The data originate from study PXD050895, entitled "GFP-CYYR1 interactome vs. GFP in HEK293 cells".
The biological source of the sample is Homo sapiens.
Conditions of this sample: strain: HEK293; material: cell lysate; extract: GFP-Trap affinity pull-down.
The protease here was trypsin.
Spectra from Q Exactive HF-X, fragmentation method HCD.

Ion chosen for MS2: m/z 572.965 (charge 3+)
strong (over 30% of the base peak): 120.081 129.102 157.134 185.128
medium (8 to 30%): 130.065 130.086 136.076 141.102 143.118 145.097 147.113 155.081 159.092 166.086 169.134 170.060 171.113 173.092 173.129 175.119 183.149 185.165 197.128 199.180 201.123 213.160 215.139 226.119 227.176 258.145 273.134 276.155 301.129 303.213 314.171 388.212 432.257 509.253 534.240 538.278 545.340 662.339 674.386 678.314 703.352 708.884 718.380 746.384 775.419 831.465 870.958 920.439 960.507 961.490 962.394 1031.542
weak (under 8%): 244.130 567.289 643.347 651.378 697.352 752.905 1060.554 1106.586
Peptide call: NWDKLVGEIKEEEK - 0.99
PTMs: none | Elemental formula: C76H121N19O26 | Monoisotopic mass: 1715.8730 Da | Intensity explained: 33% | Protein's organism: Homo sapiens | Precursor neutral mass: 1715.873 Da
Peak labels: 129.102 [y1-H2O], 130.086 [y1-NH3], 147.113 [y1], 159.092 [immonium W], 258.145 [y2-H2O], 273.134 [a2], 276.155 [y2], 301.129 [b2], 388.212 [y6++], 534.240 [y4], 567.289 [precursor-NH3+++], 662.339 [y5], 708.884 [y12++], 775.419 [y6], 961.490 [y8], 1060.554 [y9]
Likely also present: KPPVKPPTEPIGFDLEIEKR, 4+, precursor 573.33. Ions: 175.119 [y1], 303.213 [y2], 432.257 [y3], 545.340 [y4], 674.386 [y5], 1106.586 [y9]